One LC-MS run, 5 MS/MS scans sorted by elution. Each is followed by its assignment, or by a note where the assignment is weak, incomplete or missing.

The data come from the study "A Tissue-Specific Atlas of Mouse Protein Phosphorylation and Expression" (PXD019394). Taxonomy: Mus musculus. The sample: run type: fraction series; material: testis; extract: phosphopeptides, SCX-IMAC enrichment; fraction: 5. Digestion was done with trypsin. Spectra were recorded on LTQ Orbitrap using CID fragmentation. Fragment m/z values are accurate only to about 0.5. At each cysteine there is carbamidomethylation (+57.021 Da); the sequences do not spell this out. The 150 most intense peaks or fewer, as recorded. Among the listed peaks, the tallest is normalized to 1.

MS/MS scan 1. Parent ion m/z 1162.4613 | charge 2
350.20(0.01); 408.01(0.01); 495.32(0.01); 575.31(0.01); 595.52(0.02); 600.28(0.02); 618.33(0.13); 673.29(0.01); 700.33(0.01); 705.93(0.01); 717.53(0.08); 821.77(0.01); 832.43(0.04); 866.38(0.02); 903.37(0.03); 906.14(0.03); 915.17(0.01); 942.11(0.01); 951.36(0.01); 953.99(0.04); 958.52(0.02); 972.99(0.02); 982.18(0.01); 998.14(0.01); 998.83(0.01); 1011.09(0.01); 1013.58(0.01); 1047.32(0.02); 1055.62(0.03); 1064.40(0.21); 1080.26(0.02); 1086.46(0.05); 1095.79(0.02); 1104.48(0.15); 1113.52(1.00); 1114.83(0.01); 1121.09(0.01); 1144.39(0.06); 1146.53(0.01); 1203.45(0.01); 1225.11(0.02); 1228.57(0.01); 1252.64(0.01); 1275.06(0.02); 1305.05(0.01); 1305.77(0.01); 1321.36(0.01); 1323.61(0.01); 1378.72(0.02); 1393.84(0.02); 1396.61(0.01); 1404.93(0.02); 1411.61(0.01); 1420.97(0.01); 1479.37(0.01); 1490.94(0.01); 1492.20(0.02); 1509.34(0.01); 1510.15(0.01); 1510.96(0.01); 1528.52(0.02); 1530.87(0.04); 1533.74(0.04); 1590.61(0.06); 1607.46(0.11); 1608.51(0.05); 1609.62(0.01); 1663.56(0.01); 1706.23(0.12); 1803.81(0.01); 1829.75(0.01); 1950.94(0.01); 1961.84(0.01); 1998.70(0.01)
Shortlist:
1. VLS(ph)DS(ph)EEEEKDADVPGTSTR, 99%
Precursor error: -2.6 ppm
Explained intensity: 67%
Protein: PH-interacting protein (Phip, Q8VDD9)
Peaks accounted for:
ion	m/z
y6-H2O	600.28
y6	618.33
y7	717.53
y8	832.43
y16-H3PO4++	866.38
y9	903.37
b8-H3PO4	951.36
y18-H2O++	1047.32
y19-H3PO4++	1064.40
b9-H3PO4	1080.26
prec-H3PO4++	1113.52
y14	1533.74
b13-NH3	1590.61
b13	1607.46
b14	1706.23

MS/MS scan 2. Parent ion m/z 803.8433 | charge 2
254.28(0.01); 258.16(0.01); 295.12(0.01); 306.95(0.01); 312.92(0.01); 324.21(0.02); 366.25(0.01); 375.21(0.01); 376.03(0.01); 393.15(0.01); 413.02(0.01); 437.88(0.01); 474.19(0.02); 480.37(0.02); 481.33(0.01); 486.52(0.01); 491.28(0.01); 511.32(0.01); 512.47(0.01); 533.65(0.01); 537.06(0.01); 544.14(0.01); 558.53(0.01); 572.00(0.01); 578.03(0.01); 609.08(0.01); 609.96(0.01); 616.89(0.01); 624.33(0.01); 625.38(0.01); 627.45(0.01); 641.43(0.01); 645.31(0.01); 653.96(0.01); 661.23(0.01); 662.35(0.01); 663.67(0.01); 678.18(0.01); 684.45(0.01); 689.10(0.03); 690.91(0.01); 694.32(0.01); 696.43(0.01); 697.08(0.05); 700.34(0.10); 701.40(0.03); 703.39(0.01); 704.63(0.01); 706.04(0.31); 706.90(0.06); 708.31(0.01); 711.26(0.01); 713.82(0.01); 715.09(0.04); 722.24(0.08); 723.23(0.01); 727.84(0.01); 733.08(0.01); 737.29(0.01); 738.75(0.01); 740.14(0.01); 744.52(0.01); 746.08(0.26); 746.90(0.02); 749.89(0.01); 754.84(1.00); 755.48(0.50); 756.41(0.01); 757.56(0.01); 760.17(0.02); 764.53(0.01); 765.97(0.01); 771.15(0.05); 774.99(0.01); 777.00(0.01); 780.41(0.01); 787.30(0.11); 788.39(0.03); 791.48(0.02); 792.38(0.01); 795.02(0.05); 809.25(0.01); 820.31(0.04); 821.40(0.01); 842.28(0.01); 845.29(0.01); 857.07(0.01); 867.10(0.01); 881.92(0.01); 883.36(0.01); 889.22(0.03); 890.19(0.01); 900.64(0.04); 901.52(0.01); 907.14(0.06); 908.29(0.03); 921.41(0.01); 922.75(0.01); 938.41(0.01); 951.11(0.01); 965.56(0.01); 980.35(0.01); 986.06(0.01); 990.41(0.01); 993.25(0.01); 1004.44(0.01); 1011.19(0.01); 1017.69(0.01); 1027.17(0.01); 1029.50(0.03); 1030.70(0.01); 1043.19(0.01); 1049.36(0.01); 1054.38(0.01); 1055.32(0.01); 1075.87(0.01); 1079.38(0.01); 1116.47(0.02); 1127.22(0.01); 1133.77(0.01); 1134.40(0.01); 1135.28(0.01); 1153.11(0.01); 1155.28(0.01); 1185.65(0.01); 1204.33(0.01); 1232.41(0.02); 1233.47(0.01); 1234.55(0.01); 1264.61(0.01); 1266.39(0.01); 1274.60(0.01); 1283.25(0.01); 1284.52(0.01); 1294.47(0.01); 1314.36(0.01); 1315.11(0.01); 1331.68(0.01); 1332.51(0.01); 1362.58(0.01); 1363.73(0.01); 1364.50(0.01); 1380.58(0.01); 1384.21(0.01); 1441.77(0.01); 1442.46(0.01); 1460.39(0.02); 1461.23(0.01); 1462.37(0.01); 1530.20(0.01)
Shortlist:
1. RS(ph)S(ph)SELSPEVVEK, 60%
2. RS(ph)SS(ph)ELSPEVVEK, 25%
3. RSS(ph)S(ph)ELSPEVVEK, 10%
The fragments leave the site open.
Protein: Serine/arginine repetitive matrix protein 2 (Srrm2, Q8BTI8)
Peaks accounted for, assuming the first:
ion	m/z
b2	324.21
b5-H2O	689.10
y6	700.34
y6 isotope	701.40
b6-H3PO4	722.24
b6-H3PO4 isotope	723.23
prec-H3PO4++	754.84
y7	787.30
y7 isotope	788.39
prec-H2O++	795.02
b6	820.31
b6 isotope	821.40
b7-H2O	889.22
b7-H2O isotope	890.19
y8	900.64
y8 isotope	901.52
b7	907.14
b7 isotope	908.29
y9	1029.50
y9 isotope	1030.70
b12	1460.39
b12 isotope	1461.23

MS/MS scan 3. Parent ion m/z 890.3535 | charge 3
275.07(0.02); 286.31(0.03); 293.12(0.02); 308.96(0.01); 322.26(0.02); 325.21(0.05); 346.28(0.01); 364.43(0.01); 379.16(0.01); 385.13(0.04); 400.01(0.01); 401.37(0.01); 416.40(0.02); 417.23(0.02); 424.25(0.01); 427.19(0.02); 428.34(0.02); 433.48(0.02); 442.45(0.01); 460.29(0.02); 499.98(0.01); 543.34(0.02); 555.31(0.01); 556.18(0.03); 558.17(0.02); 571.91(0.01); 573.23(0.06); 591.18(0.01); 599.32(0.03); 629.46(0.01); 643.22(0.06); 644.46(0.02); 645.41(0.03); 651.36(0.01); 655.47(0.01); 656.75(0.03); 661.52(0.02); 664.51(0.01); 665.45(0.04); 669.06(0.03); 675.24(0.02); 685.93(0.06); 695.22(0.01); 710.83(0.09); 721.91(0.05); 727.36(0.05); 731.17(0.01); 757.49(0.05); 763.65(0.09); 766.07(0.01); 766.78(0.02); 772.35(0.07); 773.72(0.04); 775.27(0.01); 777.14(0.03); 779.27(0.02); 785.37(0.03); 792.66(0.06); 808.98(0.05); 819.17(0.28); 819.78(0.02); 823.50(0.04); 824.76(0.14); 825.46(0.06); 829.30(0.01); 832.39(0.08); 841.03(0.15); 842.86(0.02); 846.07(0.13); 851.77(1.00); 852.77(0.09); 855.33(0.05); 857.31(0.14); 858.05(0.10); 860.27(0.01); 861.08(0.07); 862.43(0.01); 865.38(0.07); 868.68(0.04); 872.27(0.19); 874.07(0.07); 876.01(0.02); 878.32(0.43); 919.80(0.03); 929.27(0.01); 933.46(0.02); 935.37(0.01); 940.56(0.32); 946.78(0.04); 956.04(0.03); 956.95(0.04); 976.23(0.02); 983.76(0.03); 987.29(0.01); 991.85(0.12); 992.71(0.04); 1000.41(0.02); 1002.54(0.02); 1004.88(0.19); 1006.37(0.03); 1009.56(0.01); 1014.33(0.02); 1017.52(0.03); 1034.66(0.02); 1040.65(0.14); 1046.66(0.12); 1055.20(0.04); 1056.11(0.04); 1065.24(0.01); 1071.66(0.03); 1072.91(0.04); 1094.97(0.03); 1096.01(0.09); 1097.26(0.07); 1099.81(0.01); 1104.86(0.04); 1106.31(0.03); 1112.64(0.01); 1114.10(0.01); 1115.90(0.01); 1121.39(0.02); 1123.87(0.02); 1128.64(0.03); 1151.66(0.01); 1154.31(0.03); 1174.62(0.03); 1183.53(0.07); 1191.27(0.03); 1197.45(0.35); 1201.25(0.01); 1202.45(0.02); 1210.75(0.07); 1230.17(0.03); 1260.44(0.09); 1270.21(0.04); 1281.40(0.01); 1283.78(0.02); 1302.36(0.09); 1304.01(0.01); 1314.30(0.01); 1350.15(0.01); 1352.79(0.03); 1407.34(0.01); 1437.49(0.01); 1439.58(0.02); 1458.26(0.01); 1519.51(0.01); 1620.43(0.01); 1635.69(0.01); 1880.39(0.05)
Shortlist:
1. QFSVQAEDERES(ph)T(ph)DDESNPLGR, 95%
Precursor error: +2.2 ppm
Explained intensity: 21%
Protein: E3 ubiquitin-protein ligase TRIP12 (Trip12, G5E870)
Peaks accounted for:
ion	m/z
y10-H3PO4++	543.34
y5	556.18
b5-NH3	573.23
y19-H2O+++	763.65
b13-H3PO4++	785.37
b14-H3PO4++	842.86
prec-H3PO4+++	858.05
y15++	940.56
y16-H3PO4++	956.04
y17-H3PO4++	991.85
y9	1002.54
y16++ or b16-H2O++	1004.88
y17++	1040.65
y10	1183.53
y20++	1197.45

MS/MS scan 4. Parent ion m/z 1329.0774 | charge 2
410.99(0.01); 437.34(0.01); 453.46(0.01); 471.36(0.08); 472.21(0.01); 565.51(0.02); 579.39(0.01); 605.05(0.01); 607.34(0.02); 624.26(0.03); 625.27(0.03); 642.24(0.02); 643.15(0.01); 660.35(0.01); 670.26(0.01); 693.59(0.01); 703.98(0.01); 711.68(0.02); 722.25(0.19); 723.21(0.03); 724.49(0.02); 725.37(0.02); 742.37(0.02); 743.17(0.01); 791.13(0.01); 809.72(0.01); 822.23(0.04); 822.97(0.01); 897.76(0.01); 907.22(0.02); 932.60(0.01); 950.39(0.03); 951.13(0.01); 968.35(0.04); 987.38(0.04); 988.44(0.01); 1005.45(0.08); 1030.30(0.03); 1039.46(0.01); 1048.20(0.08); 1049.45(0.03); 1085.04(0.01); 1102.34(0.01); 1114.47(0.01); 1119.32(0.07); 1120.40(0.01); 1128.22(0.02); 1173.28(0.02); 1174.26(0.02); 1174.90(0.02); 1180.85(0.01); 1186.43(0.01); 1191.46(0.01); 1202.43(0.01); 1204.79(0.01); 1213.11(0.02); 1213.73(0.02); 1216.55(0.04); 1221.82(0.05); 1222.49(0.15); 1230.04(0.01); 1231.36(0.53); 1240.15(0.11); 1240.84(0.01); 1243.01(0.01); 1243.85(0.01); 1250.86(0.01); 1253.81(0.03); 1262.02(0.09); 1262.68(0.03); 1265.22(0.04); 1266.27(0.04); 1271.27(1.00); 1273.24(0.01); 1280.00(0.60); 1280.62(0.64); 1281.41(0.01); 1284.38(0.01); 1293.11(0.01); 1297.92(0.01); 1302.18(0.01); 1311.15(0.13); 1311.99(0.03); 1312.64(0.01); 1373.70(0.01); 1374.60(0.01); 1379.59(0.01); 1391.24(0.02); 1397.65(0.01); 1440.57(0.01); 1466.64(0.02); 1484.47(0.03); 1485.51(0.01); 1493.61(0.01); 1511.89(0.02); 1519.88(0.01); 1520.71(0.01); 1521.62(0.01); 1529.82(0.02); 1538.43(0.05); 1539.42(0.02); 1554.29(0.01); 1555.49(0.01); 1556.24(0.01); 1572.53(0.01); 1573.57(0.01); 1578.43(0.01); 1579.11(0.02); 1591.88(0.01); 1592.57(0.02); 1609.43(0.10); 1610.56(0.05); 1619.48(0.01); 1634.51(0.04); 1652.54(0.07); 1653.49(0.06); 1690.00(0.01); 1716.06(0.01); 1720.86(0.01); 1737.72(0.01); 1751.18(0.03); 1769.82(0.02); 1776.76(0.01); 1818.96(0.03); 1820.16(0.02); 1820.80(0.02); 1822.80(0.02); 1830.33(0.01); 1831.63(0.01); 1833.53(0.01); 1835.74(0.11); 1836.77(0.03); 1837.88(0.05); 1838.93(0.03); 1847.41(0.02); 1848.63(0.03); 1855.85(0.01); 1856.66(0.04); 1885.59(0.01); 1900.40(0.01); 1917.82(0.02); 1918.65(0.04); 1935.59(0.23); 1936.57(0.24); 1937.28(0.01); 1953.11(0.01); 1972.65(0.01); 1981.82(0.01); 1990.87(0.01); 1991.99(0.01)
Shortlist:
1. SRS(ph)PVDSPVPASMFAPEPSS(ph)PGAAR, 70%
2. SRS(ph)PVDSPVPASMFAPEPS(ph)SPGAAR, 10%
3. S(ph)RSPVDSPVPASMFAPEPSS(ph)PGAAR, 10%
The fragments leave the site open.
Protein: GTP-binding protein 1 (Gtpbp1, O08582)
Peaks accounted for, assuming the first:
ion	m/z
y5	471.36
y5 isotope	472.21
b6-H3PO4	624.26
b6	722.25
b6 isotope	723.21
y8	822.23
y10-H3PO4	950.39
y19++	968.35
b9-H2O	987.38
b9-H2O isotope	988.44
b9	1005.45
y10-H2O	1030.30
y10	1048.20
y11	1119.32
y11 isotope	1120.40
b11	1173.28
b11 isotope	1174.26
prec-H3PO4++	1280.00
b14-H3PO4	1440.57
y14	1484.47
y14 isotope	1485.51
b15	1609.43
b15 isotope	1610.56
y16-H2O	1634.51
y16	1652.54
b17-H3PO4	1737.72
b17	1835.74
b17 isotope	1836.77
y19-H3PO4	1837.88
y19-H3PO4 isotope	1838.93
y18	1848.63
y19-NH3	1918.65
y19	1935.59
y19 isotope	1936.57

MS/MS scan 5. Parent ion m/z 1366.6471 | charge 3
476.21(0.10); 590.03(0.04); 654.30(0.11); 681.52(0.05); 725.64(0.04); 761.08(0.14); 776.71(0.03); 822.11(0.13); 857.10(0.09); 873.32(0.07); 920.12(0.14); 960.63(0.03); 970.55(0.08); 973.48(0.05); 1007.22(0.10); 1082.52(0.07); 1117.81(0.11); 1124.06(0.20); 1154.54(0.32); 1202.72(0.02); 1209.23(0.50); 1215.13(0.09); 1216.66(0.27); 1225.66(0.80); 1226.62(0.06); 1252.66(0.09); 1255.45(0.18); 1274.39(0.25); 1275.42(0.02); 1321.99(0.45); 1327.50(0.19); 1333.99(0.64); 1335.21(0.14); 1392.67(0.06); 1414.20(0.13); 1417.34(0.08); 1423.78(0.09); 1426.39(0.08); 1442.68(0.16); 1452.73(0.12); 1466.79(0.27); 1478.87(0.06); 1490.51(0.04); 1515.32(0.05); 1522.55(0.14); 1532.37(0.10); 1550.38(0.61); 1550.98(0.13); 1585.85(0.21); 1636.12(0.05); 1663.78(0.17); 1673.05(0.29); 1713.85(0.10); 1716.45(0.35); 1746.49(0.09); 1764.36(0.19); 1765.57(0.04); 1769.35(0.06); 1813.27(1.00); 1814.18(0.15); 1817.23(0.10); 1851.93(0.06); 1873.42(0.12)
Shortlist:
1. GQSTVPPCTAS(ph)PEPVKAAEQMSTLPIDAPSPLENLEQK, 85%
2. anything else, 15%
Precursor error: -4.4 ppm
Explained intensity: 58%
Protein: Microtubule-associated protein 4 (Map4, P27546)
Peaks accounted for:
ion	m/z
y7	873.32
y8	970.55
b21++	1124.06
y10	1154.54
y33+++ or b23-H2O++	1209.23
y11	1225.66
y11 isotope	1226.62
y23++	1255.45
b24++ or b25-H3PO4++	1274.39
prec-H3PO4+++	1333.99
b13	1392.67
b28-H3PO4++	1423.78
y27++	1466.79
b15-H3PO4	1490.51
y28++	1550.38
y29++	1585.85
y30++	1636.12
y15	1663.78
y31++	1716.45
y33-H3PO4++	1764.36
y33++	1813.27
y17	1851.93